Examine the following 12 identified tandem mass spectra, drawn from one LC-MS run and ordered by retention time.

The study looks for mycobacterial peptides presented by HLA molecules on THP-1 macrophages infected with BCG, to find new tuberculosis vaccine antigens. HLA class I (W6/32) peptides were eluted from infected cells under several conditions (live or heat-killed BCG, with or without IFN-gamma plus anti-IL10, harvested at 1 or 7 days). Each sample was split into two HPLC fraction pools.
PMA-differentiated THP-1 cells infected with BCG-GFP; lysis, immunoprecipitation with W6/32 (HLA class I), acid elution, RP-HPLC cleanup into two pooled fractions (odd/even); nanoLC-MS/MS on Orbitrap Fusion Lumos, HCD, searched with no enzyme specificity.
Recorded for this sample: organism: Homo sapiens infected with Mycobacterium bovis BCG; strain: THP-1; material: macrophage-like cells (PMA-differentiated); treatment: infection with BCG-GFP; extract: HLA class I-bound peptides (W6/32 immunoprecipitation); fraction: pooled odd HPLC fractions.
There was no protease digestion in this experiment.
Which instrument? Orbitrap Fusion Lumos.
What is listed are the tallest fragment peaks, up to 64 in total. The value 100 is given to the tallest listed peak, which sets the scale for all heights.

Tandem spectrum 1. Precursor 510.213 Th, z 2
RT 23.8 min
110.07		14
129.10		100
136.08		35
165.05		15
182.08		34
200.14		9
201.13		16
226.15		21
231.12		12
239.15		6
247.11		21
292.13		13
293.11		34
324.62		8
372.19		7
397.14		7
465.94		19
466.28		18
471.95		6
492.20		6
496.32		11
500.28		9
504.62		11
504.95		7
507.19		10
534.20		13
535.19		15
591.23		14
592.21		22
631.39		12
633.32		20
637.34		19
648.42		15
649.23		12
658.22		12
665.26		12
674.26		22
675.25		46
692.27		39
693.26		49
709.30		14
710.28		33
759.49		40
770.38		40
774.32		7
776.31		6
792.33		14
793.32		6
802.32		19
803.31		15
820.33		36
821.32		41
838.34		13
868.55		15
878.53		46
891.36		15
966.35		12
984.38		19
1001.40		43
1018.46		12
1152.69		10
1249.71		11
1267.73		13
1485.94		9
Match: QGNDHGTQY (prob. 90%)
Explained intensity: 34%
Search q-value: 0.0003
Fragment annotation:
- 110.07: immonium H
- 136.08: immonium Y
- 182.08: y1
- 292.13: y2-H2O
- 293.11: y2-NH3
- 397.14: b4-H2O
- 534.20: b5-H2O
- 535.19: b5-NH3
- 591.23: b6-H2O
- 592.21: b6-NH3
- 692.27: b7-H2O
- 693.26: b7-NH3
- 710.28: b7
- 820.33: b8-H2O
- 821.32: b8-NH3
- 838.34: b8
- 891.36: y8

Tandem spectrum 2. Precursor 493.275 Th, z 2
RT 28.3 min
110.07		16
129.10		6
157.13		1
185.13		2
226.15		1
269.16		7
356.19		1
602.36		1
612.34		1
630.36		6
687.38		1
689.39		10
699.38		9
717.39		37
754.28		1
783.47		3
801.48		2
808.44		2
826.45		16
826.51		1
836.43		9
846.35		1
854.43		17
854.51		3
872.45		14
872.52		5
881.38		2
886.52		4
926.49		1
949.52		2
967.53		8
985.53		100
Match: RAITTSSHL (prob. 90%)
Explained intensity: 67%
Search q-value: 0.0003
Fragment annotation:
- 110.07: immonium H
- 269.16: y2
- 356.19: y3
- 602.36: a6
- 612.34: b6-H2O
- 630.36: b6
- 689.39: a7
- 699.38: b7-H2O
- 717.39: b7
- 836.43: b8-H2O
- 985.53: precursor

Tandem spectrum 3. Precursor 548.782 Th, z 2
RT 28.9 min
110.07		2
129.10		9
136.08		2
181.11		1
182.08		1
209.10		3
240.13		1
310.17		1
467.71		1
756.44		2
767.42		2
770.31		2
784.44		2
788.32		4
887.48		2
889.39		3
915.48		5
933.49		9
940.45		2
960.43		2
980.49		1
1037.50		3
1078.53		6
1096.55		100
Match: RPRSSTVMY (prob. 90%)
Explained intensity: 71%
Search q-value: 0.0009
Fragment annotation:
- 136.08: immonium Y
- 182.08: y1
- 756.44: a7
- 767.42: b7-NH3
- 784.44: b7
- 887.48: a8
- 915.48: b8
- 940.45: y8
- 1096.55: precursor

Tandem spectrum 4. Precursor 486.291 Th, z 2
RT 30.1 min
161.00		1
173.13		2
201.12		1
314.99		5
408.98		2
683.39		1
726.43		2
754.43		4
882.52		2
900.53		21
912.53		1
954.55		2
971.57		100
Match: SLARNLARA (prob. 90%)
Explained intensity: 78%
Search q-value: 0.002
Fragment annotation:
- 173.13: a2
- 201.12: b2
- 683.39: y6-NH3
- 726.43: b7
- 754.43: y7-NH3
- 882.52: b8
- 971.57: precursor

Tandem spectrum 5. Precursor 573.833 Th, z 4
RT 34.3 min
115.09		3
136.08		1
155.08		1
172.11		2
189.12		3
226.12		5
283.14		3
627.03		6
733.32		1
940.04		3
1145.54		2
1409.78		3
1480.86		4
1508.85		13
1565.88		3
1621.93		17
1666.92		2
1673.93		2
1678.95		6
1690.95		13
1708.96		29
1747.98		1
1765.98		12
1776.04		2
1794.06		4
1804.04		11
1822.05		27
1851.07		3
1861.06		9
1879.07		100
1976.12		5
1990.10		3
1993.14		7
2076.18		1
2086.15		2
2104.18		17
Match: APRKGKEKKEEQVISLGPQVA (prob. 90%)
Explained intensity: 85%
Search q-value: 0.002
Fragment annotation:
- 155.08: int. GP
- 189.12: y2
- 226.12: int. PQ
- 283.14: int. GPQ
- 627.03: b17+++
- 940.04: b17++
- 1409.78: b12
- 1480.86: a13
- 1508.85: b13
- 1621.93: b14
- 1690.95: b15-H2O
- 1708.96: b15
- 1794.06: a16
- 1804.04: b16-H2O
- 1822.05: b16
- 1851.07: a17
- 1861.06: b17-H2O
- 1879.07: b17
- 1976.12: b18
- 2076.18: a19
- 2086.15: b19-H2O
- 2104.18: b19

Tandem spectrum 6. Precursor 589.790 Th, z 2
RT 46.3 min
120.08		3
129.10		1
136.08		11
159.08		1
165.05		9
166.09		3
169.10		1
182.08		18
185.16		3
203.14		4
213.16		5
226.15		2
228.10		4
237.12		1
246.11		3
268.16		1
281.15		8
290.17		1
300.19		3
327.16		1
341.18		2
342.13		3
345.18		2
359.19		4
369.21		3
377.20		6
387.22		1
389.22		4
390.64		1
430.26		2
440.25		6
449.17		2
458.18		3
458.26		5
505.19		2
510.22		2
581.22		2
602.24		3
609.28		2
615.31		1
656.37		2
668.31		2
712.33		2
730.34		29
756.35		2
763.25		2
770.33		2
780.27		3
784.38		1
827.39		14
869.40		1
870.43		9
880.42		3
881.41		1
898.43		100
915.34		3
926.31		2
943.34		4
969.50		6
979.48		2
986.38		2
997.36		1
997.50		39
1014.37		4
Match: KPYPEDPAVY (prob. 99%)
Explained intensity: 69%
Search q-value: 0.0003
Fragment annotation:
- 136.08: immonium Y
- 169.10: int. PA
- 182.08: y1
- 226.15: b2
- 268.16: int. PAV
- 281.15: y2
- 342.13: int. PED
- 389.22: b3
- 505.19: int. YPED
- 510.22: int. PEDPA
- 602.24: int. PYPED
- 609.28: int. PEDPAV
- 615.31: b5
- 712.33: b6-H2O
- 730.34: b6
- 827.39: b7
- 870.43: a8
- 880.42: b8-H2O
- 881.41: b8-NH3
- 898.43: b8
- 969.50: a9
- 979.48: b9-H2O
- 997.50: b9

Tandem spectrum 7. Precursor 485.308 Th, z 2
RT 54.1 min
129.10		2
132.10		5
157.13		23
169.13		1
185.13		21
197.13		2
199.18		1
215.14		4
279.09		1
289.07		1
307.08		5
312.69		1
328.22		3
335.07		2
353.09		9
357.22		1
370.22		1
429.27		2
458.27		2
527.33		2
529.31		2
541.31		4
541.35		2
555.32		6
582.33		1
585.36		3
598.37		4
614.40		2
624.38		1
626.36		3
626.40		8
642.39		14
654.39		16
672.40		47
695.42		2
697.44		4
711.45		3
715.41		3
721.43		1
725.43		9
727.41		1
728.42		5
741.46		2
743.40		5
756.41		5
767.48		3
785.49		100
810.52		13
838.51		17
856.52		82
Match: IAISRTPVL (prob. 99%)
Explained intensity: 79%
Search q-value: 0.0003
Fragment annotation:
- 132.10: y1
- 157.13: a2
- 169.13: int. PV-CO
- 185.13: b2
- 197.13: int. PV
- 312.69: b6-H2O++
- 328.22: y3
- 357.22: int. ISR
- 370.22: b7++
- 429.27: y4
- 458.27: int. ISRT
- 541.35: b5
- 614.40: a6
- 624.38: b6-H2O
- 642.39: b6
- 654.39: y6-H2O
- 672.40: y6
- 721.43: b7-H2O
- 767.48: y7-H2O
- 785.49: y7
- 810.52: a8
- 838.51: b8
- 856.52: y8

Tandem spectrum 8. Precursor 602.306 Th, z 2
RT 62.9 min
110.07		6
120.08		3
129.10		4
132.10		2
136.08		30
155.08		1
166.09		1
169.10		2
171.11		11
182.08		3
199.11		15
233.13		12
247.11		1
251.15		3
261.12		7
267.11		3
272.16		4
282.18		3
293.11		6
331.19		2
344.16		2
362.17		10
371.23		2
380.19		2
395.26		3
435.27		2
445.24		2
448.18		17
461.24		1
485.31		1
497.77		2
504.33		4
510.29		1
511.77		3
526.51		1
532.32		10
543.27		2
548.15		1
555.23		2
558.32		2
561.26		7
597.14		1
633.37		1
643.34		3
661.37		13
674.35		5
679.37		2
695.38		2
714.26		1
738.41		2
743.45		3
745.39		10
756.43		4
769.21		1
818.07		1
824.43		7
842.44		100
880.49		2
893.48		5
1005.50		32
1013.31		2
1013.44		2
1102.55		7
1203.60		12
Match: TPYPAILHEY (prob. 99%)
Explained intensity: 86%
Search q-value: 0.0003
Fragment annotation:
- 110.07: immonium H
- 136.08: immonium Y
- 169.10: int. PA
- 171.11: a2
- 182.08: y1
- 199.11: b2
- 233.13: int. PY-CO
- 251.15: int. LH
- 261.12: int. PY
- 267.11: int. HE
- 282.18: int. PAI
- 293.11: y2-H2O
- 344.16: b3-H2O
- 362.17: b3
- 380.19: int. LHE
- 395.26: int. PAIL
- 435.27: int. AILH
- 445.24: int. YPAI
- 448.18: y3
- 511.77: b9++
- 532.32: int. PAILH
- 561.26: y4
- 643.34: b6
- 661.37: int. PAILHE
- 674.35: y5
- 738.41: b7-H2O
- 745.39: y6
- 756.43: b7
- 824.43: y7-H2O
- 842.44: y7
- 893.48: b8
- 1005.50: y8
- 1102.55: y9
- 1203.60: precursor

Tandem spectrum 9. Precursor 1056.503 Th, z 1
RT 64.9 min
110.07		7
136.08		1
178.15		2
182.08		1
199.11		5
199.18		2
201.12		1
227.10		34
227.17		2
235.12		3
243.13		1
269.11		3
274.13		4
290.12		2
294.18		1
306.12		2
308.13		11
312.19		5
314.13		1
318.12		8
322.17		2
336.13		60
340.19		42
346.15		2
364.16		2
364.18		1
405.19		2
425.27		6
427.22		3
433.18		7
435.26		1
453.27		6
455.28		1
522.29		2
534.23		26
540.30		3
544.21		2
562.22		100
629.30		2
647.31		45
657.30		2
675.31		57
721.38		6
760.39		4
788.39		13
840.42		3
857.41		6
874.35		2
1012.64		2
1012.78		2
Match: [Gln->pyro-Glu]-QSHPEIISY (prob. 99%)
Explained intensity: 91%
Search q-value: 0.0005
Fragment annotation:
- 110.07: immonium H
- 136.08: immonium Y
- 182.08: y1
- 199.11: int. PE-CO
- 199.18: int. II-CO
- 201.12: int. IS
- 227.10: int. PE
- 227.17: int. II
- 235.12: int. HP
- 243.13: int. EI
- 269.11: y2
- 308.13: a3
- 322.17: int. PEI-H2O
- 336.13: b3
- 340.19: int. PEI
- 346.15: int. HPE-H2O
- 364.16: int. HPE
- 364.18: y3-H2O
- 405.19: a4
- 433.18: b4
- 453.27: int. PEII
- 534.23: a5
- 540.30: int. PEIIS
- 544.21: b5-H2O
- 562.22: b5
- 647.31: a6
- 657.30: b6-H2O
- 675.31: b6
- 721.38: y6
- 760.39: a7
- 788.39: b7
- 840.42: y7-H2O
- 857.41: b8-H2O

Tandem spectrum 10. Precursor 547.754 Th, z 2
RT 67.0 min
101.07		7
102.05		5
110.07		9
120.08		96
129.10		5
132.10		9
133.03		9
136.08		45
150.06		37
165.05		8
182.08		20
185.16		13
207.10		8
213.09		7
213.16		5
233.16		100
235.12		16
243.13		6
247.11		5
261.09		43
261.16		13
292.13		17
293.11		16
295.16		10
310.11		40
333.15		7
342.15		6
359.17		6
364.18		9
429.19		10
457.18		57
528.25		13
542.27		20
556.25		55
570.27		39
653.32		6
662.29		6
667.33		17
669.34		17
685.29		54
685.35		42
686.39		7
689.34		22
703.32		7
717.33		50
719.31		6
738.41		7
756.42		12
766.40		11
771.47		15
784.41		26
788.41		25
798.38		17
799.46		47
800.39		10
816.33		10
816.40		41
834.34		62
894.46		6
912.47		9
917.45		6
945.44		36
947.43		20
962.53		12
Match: FIDGHFVEM (prob. 99%)
Explained intensity: 55%
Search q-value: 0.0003
Fragment annotation:
- 102.05: immonium E
- 110.07: immonium H
- 120.08: immonium F
- 150.06: y1
- 233.16: a2
- 261.09: y2-H2O
- 261.16: b2
- 310.11: int. DGH
- 342.15: int. GHF
- 359.17: b6++
- 457.18: int. DGHF
- 542.27: a5
- 570.27: b5
- 662.29: y5
- 689.34: a6
- 717.33: b6
- 719.31: y6
- 788.41: a7
- 816.33: y7-H2O
- 816.40: b7
- 834.34: y7
- 917.45: a8
- 945.44: b8
- 947.43: y8

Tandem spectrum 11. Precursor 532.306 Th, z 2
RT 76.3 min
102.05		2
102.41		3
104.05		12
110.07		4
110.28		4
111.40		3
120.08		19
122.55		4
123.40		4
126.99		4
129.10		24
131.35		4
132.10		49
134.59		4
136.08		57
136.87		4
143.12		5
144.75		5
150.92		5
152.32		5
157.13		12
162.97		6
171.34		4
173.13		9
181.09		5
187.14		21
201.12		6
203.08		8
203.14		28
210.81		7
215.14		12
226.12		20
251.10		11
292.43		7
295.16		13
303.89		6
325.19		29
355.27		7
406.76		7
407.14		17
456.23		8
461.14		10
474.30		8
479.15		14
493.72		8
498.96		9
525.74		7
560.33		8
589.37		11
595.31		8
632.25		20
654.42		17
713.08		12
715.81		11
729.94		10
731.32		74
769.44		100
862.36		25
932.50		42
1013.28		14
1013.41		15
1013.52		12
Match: KLLEGLDYL (prob. 98%)
Explained intensity: 32%
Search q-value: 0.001
Fragment annotation:
- 132.10: y1
- 136.08: immonium Y
- 295.16: y2
- 355.27: b3
- 654.42: b6
- 769.44: b7
- 932.50: b8

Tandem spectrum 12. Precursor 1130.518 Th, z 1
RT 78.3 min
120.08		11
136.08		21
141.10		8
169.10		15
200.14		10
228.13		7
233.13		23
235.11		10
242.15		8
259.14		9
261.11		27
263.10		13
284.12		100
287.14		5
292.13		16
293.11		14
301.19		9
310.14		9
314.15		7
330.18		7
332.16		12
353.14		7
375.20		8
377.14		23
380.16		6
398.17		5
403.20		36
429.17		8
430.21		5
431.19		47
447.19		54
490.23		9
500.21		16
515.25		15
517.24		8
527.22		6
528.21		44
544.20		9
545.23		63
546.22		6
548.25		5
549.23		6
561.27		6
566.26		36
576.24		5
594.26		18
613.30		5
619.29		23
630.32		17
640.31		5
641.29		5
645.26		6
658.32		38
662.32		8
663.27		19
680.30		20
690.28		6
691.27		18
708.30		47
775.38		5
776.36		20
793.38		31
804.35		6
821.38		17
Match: YPADFNIQY (prob. 99%)
Explained intensity: 59%
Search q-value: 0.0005
Fragment annotation:
- 120.08: immonium F
- 136.08: immonium Y
- 233.13: a2
- 284.12: int. PAD
- 292.13: y2-H2O
- 310.14: y2
- 332.16: b3
- 375.20: int. FNI
- 377.14: int. DFN
- 429.17: b4-H2O
- 431.19: int. PADF
- 447.19: b4
- 490.23: int. DFNI
- 545.23: int. PADFN
- 566.26: a5
- 576.24: b5-H2O
- 594.26: b5
- 658.32: int. PADFNI
- 680.30: a6
- 690.28: b6-H2O
- 691.27: b6-NH3
- 708.30: b6
- 793.38: a7
- 804.35: b7-NH3
- 821.38: b7